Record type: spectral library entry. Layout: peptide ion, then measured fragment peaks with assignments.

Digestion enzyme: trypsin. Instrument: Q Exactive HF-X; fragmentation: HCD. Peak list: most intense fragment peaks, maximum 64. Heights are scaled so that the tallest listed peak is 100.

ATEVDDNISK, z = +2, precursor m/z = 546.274
mz[100.077]=26
mz[102.057]=30 [imm. E]
mz[110.073]=11
mz[127.088]=16
mz[129.104]=100 [y1-H2O]
mz[130.088]=23 [y1-NH3]
mz[136.078]=12
mz[143.120]=8
mz[145.099]=49 [a2]
mz[147.115]=50 [y1]
mz[155.084]=45 [b2-H2O]
mz[155.120]=27
mz[159.079]=11
mz[168.068]=8
mz[173.095]=43 [b2]
mz[175.122]=35
mz[183.115]=20
mz[187.111]=35
mz[198.091]=11
mz[200.142]=10
mz[201.126]=20
mz[203.105]=51
mz[203.125]=30
mz[211.111]=9
mz[213.090]=11
mz[215.105]=13
mz[218.153]=25
mz[219.083]=11
mz[229.121]=14
mz[231.100]=59
mz[234.148]=34 [y2]
mz[260.201]=11
mz[276.160]=8
mz[284.128]=41 [b3-H2O]
mz[302.139]=44 [b3]
mz[317.224]=14
mz[318.226]=17
mz[328.192]=10
mz[329.193]=13
mz[345.109]=8 [int(DDN)]
mz[400.233]=10
mz[418.213]=11
mz[461.278]=11 [y4]
mz[480.791]=34
mz[495.232]=15
mz[513.252]=14
mz[528.279]=16
mz[529.256]=45
mz[530.221]=8
mz[537.269]=10 [precursor-H2O²⁺]
mz[561.779]=11
mz[576.305]=20 [y5]
mz[603.309]=14
mz[605.280]=13
mz[676.322]=27
mz[686.354]=14
mz[691.334]=59 [y6]
mz[789.418]=17
mz[790.406]=73 [y7]
mz[851.434]=16
mz[860.429]=50
mz[901.438]=11 [y8-H2O]
mz[919.451]=48 [y8]
mz[989.490]=20
Reliability: 99%

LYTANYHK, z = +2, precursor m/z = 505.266
mz[102.057]=6
mz[110.073]=24 [imm. H]
mz[120.083]=12
mz[129.104]=44 [y1-H2O]
mz[130.088]=22 [y1-NH3]
mz[136.078]=100 [imm. Y]
mz[147.115]=54 [y1]
mz[153.079]=4
mz[156.079]=5
mz[171.151]=4
mz[175.122]=4
mz[181.077]=3
mz[185.168]=4
mz[187.073]=5
mz[187.092]=4
mz[187.146]=5
mz[212.142]=4
mz[230.131]=4
mz[230.154]=12
mz[237.125]=4 [int(YT-CO)]
mz[242.117]=5
mz[246.185]=9
mz[248.164]=58
mz[249.163]=81 [a2]
mz[258.126]=19
mz[260.110]=10
mz[260.200]=5
mz[265.122]=5 [int(YT)]
mz[266.165]=11 [y2-H2O]
mz[277.159]=18 [b2]
mz[284.175]=23 [y2]
mz[287.139]=4 [int(TAN)]
mz[301.133]=4 [int(YH)]
mz[303.208]=6
mz[331.184]=14
mz[359.177]=15
mz[367.189]=5 [y6²⁺]
mz[431.195]=4
mz[434.246]=7
mz[439.716]=5 [y7-H2O²⁺]
mz[447.241]=6 [y3]
mz[448.723]=5 [y7²⁺]
mz[470.250]=4
mz[483.237]=7
mz[487.275]=14
mz[496.233]=11
mz[547.261]=7
mz[559.270]=8
mz[561.284]=10 [y4]
mz[565.282]=4
mz[587.264]=11
mz[605.274]=6
mz[611.255]=13
mz[632.323]=18 [y5]
mz[646.332]=4
mz[660.850]=5
mz[661.351]=7
mz[710.329]=9
mz[715.363]=7 [y6-H2O]
mz[733.373]=64 [y6]
mz[743.351]=4
mz[828.405]=5
mz[878.428]=7 [y7-H2O]
mz[896.438]=19 [y7]
Reliability: 99%

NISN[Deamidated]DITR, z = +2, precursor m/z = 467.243
mz[102.057]=7
mz[110.073]=6
mz[113.073]=3
mz[116.072]=3
mz[120.083]=4
mz[129.104]=31
mz[130.088]=8
mz[136.078]=33
mz[141.104]=8
mz[143.084]=3
mz[147.115]=13
mz[155.120]=16
mz[159.115]=3
mz[173.131]=9 [int(IS-CO)]
mz[175.122]=14 [y1]
mz[181.099]=8
mz[183.115]=21 [int(IS-H2O)]
mz[183.152]=5
mz[185.167]=7
mz[186.090]=3
mz[187.110]=8
mz[199.074]=3
mz[200.142]=100 [a2]
mz[201.127]=7 [int(IS)]
mz[204.137]=3
mz[211.111]=3 [b2-NH3]
mz[216.101]=4
mz[228.137]=13 [b2]
mz[259.143]=3 [y2-NH3]
mz[260.201]=12
mz[272.174]=5
mz[274.191]=15
mz[276.171]=5 [y2]
mz[292.134]=3
mz[300.946]=5
mz[359.209]=7
mz[373.211]=8
mz[389.258]=17 [y3]
mz[415.211]=3
mz[435.242]=3
mz[439.219]=8
mz[450.216]=4
mz[458.244]=3
mz[472.291]=3
mz[496.256]=3
mz[496.755]=4
mz[504.286]=25 [y4]
mz[505.283]=4
mz[518.268]=3
mz[535.274]=6
mz[601.296]=3 [y5-H2O]
mz[603.316]=7
mz[619.313]=19 [y5]
mz[644.311]=11
mz[688.335]=3 [y6-H2O]
mz[689.325]=4 [y6-NH3]
mz[706.346]=95 [y6]
mz[720.371]=3
mz[732.365]=9
mz[745.405]=3
mz[755.343]=5
mz[819.426]=4 [y7]
mz[829.414]=10
mz[833.411]=6
Reliability: 99%

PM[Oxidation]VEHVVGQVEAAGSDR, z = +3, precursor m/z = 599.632
mz[110.073]=12 [imm. H]
mz[120.083]=8
mz[129.104]=35
mz[136.077]=11
mz[147.115]=15
mz[157.111]=13 [y1-H2O]
mz[158.095]=8 [y1-NH3]
mz[173.095]=12
mz[175.121]=57 [y1]
mz[186.089]=10 [int(GQ)]
mz[229.121]=10 [int(VE)]
mz[235.111]=12
mz[245.099]=11 [b2]
mz[259.143]=10
mz[263.107]=8
mz[274.191]=7
mz[285.160]=8 [int(VGQ)]
mz[300.925]=12
mz[305.639]=23 [b5²⁺]
mz[353.159]=12
mz[355.175]=29 [b6²⁺]
mz[385.225]=17
mz[390.713]=8
mz[403.700]=7
mz[404.708]=15 [b7²⁺]
mz[433.221]=11 [b8²⁺]
mz[434.205]=37 [y4]
mz[441.734]=23
mz[454.209]=11
mz[465.255]=10 [int(VEHV)]
mz[483.252]=22
mz[497.251]=55 [b9²⁺]
mz[505.242]=38 [y5]
mz[529.268]=16
mz[533.288]=7
mz[546.788]=15 [b10²⁺]
mz[547.282]=9
mz[571.380]=9
mz[576.282]=66 [y6]
mz[577.267]=12
mz[582.307]=18
mz[590.278]=9
mz[590.360]=16
mz[590.854]=100
mz[610.273]=40 [b5]
mz[611.284]=12
mz[669.413]=45
mz[687.320]=9 [y7-H2O]
mz[705.326]=64 [y7]
mz[709.339]=20 [b6]
mz[782.497]=10
mz[804.396]=31 [y8]
mz[806.389]=20
mz[808.408]=15 [b7]
mz[809.456]=9
mz[865.434]=8 [b8]
mz[922.564]=10
mz[928.534]=9
mz[989.476]=35 [y10]
mz[993.498]=16 [b9]
mz[1023.605]=9
mz[1041.621]=15
mz[1088.552]=9 [y11]
mz[1138.669]=8
Reliability: 99%

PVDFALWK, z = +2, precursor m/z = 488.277
mz[101.073]=12
mz[120.082]=7 [imm. F]
mz[129.104]=27 [y1-H2O]
mz[130.088]=26 [y1-NH3]
mz[147.115]=51 [y1]
mz[159.094]=9 [imm. W]
mz[169.136]=45 [a2]
mz[171.115]=5
mz[181.063]=9
mz[197.131]=13 [b2]
mz[198.090]=9
mz[199.074]=5
mz[199.183]=13
mz[201.126]=10
mz[211.147]=6
mz[216.100]=5
mz[217.137]=16
mz[226.085]=18
mz[227.069]=10
mz[227.178]=8
mz[229.121]=10
mz[244.096]=18
mz[245.132]=17
mz[294.149]=4 [b3-H2O]
mz[294.185]=22
mz[300.953]=5
mz[312.159]=15 [b3]
mz[333.196]=18 [y2]
mz[334.144]=12 [int(DFA)]
mz[339.171]=13
mz[340.152]=11
mz[357.182]=11
mz[358.177]=5
mz[373.229]=5
mz[391.239]=100
mz[407.234]=6
mz[424.263]=5
mz[425.246]=16
mz[446.282]=5 [y3]
mz[447.229]=7 [int(DFAL)]
mz[452.256]=15
mz[453.252]=18
mz[454.243]=11
mz[478.792]=83
mz[486.316]=4
mz[504.325]=45
mz[505.328]=58
mz[517.315]=4 [y4]
mz[530.270]=5 [b5]
mz[565.342]=18
mz[566.345]=26
mz[617.414]=10
mz[618.413]=23
mz[634.406]=5
mz[637.363]=4
mz[664.393]=7 [y5]
mz[730.503]=4
mz[731.499]=19
mz[747.484]=6
mz[777.424]=5
mz[779.418]=22 [y6]
mz[810.477]=5
mz[846.528]=13
mz[878.485]=19 [y7]
Reliability: 99%